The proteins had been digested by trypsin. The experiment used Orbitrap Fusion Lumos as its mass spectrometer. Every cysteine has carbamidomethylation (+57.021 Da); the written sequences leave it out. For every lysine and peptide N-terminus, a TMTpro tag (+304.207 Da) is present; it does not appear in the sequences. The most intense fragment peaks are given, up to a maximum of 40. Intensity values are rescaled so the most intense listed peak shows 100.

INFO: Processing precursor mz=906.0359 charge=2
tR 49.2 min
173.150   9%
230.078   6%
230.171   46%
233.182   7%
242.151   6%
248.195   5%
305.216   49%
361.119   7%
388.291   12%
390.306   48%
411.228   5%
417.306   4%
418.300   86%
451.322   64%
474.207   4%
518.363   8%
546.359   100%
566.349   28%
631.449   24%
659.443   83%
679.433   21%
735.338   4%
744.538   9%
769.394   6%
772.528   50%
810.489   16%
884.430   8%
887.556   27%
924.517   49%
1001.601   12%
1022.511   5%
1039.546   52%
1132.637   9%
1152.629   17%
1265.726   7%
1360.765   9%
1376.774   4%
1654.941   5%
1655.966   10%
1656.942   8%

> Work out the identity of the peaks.
451.322	y1+ +K
1039.546	y6+
1152.629	y7+ +I
1265.726	y8+ +L
418.300	b1+ +L
546.359	b2+ +Q
659.443	b3+ +L
772.528	b4+ +I
1022.511	y6-NH3+
390.306	a1+
518.363	a2+
631.449	a3+
744.538	a4+
242.151	QL internal
305.216	tag ion

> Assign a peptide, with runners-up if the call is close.
LQLIEELCGK
Conf.: fairly high
Runners-up: n/a